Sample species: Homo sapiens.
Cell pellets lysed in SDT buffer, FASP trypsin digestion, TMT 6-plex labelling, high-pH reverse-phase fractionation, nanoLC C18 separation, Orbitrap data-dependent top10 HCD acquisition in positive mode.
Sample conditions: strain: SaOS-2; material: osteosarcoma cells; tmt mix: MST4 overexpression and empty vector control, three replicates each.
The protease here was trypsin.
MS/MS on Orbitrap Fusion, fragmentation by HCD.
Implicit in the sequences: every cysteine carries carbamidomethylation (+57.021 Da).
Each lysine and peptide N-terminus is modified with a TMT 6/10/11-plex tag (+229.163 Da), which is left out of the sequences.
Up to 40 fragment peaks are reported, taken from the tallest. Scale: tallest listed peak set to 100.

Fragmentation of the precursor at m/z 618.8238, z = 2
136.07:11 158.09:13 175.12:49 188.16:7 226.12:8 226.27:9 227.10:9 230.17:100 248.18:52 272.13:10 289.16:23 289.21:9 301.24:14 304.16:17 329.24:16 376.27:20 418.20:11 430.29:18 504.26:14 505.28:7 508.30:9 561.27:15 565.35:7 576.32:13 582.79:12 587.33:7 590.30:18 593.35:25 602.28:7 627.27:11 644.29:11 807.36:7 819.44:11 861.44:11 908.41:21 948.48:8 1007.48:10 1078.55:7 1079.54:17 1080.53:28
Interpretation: VTYPEENR (near certain, 99%)
Modifications: only the fixed ones | Molecular formula: C51[13C]4H86N13[15N]O18 | Monoisotopic mass: 1235.6349 Da | Precursor mass error: -1.5 ppm | Intensity explained: 54% | Organism: Homo sapiens | Residues whose order the peaks leave open: P4-E5
Annotation: {"intact tag": 230.17, "y_1": 175.12, "b_3": 593.35, "y_2": 289.16, "y_7": 908.41, "b_2": 430.29, "b_1": 329.24, "a_1": 301.24, "y_1-NH3": 158.09, "Imm-Y": 136.07, "y_5": 644.29, "b_5": 819.44, "y_3": 418.20, "y_5-NH3": 627.27, "y_2-NH3": 272.13, "b_6": 948.48, "a_3": 565.35, "y_6": 807.36}